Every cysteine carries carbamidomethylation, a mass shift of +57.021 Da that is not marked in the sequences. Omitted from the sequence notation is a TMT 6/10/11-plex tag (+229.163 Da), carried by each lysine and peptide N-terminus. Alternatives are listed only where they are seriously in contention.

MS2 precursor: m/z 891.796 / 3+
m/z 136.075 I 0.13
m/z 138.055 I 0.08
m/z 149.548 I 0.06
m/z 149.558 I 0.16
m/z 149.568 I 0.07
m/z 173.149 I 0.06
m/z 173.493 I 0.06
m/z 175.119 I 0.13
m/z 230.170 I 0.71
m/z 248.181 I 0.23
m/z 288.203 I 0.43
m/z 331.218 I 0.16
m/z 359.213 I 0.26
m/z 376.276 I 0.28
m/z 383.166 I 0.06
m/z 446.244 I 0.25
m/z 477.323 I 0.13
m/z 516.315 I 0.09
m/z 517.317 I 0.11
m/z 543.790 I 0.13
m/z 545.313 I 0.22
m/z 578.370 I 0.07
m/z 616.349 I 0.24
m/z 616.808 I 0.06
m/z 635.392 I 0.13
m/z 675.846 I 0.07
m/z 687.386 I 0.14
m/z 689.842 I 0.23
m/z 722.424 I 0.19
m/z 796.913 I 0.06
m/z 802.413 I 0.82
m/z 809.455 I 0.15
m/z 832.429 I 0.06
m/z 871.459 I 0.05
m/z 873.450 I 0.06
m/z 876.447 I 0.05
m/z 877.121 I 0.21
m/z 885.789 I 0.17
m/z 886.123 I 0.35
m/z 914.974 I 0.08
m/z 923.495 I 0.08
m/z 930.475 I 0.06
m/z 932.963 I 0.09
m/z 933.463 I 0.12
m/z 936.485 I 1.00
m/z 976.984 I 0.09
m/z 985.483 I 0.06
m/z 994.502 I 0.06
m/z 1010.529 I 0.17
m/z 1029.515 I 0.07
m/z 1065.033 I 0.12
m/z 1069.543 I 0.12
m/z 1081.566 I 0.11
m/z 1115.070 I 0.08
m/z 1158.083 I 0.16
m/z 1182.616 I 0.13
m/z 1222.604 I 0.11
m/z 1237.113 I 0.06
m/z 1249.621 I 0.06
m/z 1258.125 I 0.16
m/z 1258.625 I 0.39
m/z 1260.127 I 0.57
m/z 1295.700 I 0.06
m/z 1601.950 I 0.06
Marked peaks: y(1) +K at 376.276 | y(2) +T at 477.323 | y(3) +T at 578.370 | y(4) +G at 635.392 | y(5) +S at 722.424 | y(6) +S at 809.455 | y(7) +N at 923.495 | y(8) +S at 1010.529 | y(9) +A at 1081.566 | y(10) +T at 1182.616 | y(11) +I at 1295.700 | y(16)²⁺ at 936.485 | y(18)²⁺ +AD at 1029.515 | y(19)²⁺ +A at 1065.033 | y(21)²⁺ +SV at 1158.083 | b(1) +E at 359.213 | b(2) +S at 446.244 | b(3) +V at 545.313 | b(4) +A at 616.349 | b(5) +A at 687.386 | b(6) +D at 802.413 | b(7) +A at 873.450 | b(8) +G at 930.475 | b(9)²⁺ +R at 543.790 | b(11)²⁺ +YE at 689.842 | b(13)²⁺ +IT at 796.913 | b(14)²⁺ +A at 832.429 | b(16)²⁺ +SN at 932.963 | y(17)-NH3²⁺ at 985.483 | b(9)-NH3 at 1069.543 | b(10)-NH3²⁺ at 616.808 | a(1) at 331.218 | a(3) at 517.317 | precursor-H2O³⁺ at 885.789 | precursor-NH3³⁺ at 886.123 | immonium Y at 136.075 | cleaved tag at 230.170 | b(16)²⁺ 13C at 933.463
Shortlist:
#1 ESVAADAGRYEITASNSSGTTK (99%)
Intensity explained: 68%
Cleavages seen: 20 of 21
Measured neutral mass: 2672.366 Da
Residues the ladder does not order: Y10-E11

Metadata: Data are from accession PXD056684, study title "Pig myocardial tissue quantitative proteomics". The biological source of the sample is Sus scrofa domesticus. The sample: strain: Large White; material: myocardial tissue. The sample was digested using trypsin. MS/MS on Orbitrap Fusion, fragmentation by HCD.